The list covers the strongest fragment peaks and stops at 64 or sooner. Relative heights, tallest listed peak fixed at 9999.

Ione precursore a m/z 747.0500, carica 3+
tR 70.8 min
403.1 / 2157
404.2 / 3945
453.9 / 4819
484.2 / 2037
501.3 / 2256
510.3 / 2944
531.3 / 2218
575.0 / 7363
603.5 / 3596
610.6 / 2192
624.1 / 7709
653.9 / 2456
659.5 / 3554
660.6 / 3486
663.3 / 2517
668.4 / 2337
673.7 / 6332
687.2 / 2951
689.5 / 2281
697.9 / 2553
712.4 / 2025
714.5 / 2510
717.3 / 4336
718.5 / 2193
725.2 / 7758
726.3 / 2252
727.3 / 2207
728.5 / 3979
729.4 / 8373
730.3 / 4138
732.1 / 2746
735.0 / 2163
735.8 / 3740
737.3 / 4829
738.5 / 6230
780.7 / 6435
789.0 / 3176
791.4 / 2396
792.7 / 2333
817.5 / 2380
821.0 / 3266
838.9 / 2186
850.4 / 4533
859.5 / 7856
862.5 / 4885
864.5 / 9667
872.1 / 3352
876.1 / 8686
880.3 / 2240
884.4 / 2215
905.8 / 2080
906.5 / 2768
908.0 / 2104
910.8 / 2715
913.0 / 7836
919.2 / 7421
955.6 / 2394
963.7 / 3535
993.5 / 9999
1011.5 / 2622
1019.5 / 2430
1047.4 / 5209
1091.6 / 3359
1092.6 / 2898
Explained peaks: y8 864.5, y13^2 732.1, b16^2 884.4, b19^2 +VII 1047.4, y11^2 or b11^2 624.1, b9 or y9 993.5
Possible peptides:
* [Carbamidomethyl]-AKNDAGYSEPREAFSSVIIK [0.15]
* AKNDAGYSE[Carbamidomethyl]PREAFSSVIIK [0.10]
* AKND[Carbamidomethyl]AGYSEPREAFSSVIIK [0.05]

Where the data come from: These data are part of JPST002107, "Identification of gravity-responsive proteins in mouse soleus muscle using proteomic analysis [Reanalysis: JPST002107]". The sample was prepared from Mus musculus. Sample conditions: strain: C57BL/6J; material: soleus muscle; treatment: hypergravity. The protein sample was treated with trypsin for digestion. Acquisition was done on LTQ Orbitrap Elite. Fragments were measured at unit resolution, so match them within 0.5 m/z.